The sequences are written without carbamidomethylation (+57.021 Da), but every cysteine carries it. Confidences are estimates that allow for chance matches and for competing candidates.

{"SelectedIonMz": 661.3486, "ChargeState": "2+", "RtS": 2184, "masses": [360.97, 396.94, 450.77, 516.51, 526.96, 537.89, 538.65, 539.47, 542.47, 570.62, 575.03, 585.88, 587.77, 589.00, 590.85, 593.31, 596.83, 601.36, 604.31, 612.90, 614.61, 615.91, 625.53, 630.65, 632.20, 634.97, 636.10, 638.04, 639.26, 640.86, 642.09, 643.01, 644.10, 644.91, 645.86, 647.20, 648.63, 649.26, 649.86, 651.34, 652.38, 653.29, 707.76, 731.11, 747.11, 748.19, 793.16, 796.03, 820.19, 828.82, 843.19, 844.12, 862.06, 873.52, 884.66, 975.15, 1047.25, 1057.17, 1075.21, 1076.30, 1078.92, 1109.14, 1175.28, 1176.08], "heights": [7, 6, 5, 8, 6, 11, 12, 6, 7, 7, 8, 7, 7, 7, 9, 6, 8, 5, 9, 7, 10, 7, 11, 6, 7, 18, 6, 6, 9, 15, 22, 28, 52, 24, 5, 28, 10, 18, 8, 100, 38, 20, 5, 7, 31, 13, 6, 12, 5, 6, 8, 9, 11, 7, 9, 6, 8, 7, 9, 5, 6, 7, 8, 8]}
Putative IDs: {"FVNVDRPFAEK": "secure, 99%"}
Modifications: none | Elemental formula: C61H92N16O17 | Error: +0.0 ppm | Bonds covered: 7 of 10 | Neutral mass: 1320.683 Da | Stretches of unproven order: F1-V2, P7-F8, A9-E10
Ions assigned:
- 360.97: b3
- 575.03: b5
- 590.85: y5
- 731.11: b6
- 747.11: y6
- 748.19: y6 isotope
- 844.12: y7-H2O
- 862.06: y7
- 975.15: b8
- 1057.17: y9-H2O
- 1075.21: y9
- 1076.30: y9 isotope
- 1175.28: b10

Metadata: Proteins were subjected to digestion with trypsin. The technique used to fragment the peptides was CID. Fragment tolerance: 0.5 m/z.